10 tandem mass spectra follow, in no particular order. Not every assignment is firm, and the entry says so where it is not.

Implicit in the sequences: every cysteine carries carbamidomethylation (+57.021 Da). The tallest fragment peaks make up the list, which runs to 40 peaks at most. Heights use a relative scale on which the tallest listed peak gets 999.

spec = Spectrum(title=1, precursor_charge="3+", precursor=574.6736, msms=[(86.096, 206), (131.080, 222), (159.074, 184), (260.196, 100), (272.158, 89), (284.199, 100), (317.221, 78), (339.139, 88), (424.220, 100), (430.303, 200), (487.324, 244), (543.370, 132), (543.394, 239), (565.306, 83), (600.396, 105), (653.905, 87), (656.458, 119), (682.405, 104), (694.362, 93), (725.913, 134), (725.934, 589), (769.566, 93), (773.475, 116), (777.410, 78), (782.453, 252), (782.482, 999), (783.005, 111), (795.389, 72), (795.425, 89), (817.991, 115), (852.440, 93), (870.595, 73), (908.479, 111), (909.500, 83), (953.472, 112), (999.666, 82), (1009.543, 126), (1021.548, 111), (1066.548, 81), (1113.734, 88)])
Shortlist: none found

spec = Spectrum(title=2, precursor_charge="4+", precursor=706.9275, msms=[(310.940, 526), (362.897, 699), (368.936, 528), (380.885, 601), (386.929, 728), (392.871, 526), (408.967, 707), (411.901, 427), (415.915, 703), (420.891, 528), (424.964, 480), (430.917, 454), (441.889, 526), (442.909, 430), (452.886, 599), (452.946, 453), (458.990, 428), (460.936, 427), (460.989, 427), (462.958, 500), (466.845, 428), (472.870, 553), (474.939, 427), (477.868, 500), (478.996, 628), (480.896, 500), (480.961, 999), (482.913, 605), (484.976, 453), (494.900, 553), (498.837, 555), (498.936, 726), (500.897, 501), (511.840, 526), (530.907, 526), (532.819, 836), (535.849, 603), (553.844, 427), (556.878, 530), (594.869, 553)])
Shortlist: unknown

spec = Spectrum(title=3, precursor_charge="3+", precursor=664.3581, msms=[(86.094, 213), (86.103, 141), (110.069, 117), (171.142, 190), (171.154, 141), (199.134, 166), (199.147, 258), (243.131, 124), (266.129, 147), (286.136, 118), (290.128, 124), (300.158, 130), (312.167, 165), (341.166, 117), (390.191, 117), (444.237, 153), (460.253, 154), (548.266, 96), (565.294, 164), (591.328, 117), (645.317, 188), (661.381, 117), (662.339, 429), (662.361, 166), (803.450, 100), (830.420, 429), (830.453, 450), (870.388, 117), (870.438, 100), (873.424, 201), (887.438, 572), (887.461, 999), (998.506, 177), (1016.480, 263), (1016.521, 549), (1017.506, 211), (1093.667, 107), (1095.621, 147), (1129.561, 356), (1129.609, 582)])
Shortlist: unassigned

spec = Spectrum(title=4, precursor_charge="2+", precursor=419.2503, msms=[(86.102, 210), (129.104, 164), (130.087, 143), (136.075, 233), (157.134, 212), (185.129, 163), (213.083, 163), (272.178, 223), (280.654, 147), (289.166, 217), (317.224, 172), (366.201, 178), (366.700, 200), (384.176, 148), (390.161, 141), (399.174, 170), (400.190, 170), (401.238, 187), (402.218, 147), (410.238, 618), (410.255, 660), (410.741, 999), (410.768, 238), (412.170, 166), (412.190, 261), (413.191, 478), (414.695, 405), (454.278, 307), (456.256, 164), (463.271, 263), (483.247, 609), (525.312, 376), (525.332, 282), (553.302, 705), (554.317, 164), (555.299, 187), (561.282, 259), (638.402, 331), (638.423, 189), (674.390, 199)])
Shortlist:
- QALAHGLK - likely
Fragment assignments: 317.224: y3, 454.278: y4, 525.312: y5, 638.402: y6, 129.104: y1-H2O, 130.087: y1-NH3, 561.282: b6-NH3, 280.654: b6-H2O 2+, 410.238: p-H2O 2+, 410.741: p-NH3 2+

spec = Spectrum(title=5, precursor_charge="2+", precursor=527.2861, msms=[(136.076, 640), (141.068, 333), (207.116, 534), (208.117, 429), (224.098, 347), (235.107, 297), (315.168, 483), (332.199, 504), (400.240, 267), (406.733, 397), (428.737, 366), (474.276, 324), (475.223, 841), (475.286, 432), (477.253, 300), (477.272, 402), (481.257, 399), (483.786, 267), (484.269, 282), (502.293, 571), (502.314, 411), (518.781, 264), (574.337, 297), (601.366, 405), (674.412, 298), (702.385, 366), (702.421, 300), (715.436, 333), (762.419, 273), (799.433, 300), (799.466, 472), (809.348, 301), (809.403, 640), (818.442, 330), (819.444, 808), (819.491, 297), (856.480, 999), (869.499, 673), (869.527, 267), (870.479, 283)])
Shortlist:
- SPGPNVAVNAK - possible
Fragment assignments: 332.199: y3, 502.293: y5, 601.366: y6, 406.733: y8 2+, 869.499: y9, 315.168: y3-NH3, 224.098: b3-H2O, 518.781: p-NH3 2+

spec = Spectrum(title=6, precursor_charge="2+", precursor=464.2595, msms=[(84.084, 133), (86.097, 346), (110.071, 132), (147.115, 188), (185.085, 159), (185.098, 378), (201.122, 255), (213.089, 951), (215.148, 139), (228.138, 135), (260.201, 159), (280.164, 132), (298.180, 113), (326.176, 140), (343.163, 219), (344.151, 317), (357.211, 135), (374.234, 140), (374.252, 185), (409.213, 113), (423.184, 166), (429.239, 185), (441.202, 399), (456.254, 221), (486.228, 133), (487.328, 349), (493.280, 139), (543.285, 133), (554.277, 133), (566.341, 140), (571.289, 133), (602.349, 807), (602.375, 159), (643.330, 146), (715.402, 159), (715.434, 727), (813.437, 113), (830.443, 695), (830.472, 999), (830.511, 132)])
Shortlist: unidentified

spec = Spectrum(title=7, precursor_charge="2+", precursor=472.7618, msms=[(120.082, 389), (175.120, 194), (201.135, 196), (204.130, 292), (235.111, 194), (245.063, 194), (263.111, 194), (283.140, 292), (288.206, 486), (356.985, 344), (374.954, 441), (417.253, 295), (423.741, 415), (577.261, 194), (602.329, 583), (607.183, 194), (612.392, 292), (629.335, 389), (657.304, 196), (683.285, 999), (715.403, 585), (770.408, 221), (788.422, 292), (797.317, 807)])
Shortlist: no peptide assigned

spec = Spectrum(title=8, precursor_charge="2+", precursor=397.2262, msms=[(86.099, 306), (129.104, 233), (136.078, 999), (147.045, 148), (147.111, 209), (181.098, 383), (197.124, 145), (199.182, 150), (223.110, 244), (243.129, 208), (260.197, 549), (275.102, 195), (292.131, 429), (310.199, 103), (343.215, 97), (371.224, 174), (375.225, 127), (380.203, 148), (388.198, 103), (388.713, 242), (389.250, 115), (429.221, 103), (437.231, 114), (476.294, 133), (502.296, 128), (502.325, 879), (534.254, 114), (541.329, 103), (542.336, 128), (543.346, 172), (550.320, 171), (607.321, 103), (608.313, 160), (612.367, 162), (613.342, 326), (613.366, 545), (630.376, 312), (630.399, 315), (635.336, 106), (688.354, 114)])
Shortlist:
- IGTFDLK - possible
Fragment assignments: 147.111: y1, 260.197: y2, 375.225: y3, 534.254: b5, 129.104: y1-H2O, 388.713: p-NH3 2+, 86.099: imm. L/I

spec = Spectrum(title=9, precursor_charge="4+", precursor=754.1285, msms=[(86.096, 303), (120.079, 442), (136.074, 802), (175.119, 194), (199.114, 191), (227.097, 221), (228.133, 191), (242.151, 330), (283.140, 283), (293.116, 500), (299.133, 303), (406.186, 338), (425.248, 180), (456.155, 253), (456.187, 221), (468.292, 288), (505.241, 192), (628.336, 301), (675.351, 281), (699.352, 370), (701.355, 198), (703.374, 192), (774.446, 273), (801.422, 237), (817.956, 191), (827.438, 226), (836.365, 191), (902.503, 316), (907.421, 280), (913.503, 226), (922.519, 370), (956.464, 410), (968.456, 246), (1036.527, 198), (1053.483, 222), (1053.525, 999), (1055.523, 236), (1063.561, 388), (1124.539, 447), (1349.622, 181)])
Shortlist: unidentified

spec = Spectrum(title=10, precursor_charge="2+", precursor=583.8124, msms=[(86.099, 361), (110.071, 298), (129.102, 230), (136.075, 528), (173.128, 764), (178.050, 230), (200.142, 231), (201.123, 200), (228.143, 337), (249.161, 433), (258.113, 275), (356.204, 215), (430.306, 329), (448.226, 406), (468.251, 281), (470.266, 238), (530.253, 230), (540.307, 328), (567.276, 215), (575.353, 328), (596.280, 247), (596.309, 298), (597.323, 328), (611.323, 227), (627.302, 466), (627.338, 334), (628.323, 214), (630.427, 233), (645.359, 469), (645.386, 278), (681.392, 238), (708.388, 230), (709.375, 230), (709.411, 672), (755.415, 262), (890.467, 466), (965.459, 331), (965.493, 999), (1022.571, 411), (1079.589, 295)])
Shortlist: no peptide assigned

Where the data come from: The origin of the sample is Homo sapiens. Tryptic digest of 4 µg cell lysate injected directly on a 2 m, 100 µm i.d. monolithic silica C18 capillary column; 8 h gradient at 500 nL/min; TripleTOF 5600; UniProt search, 1% FDR. enzyme=trypsin. The experiment used TripleTOF 5600 as its mass spectrometer.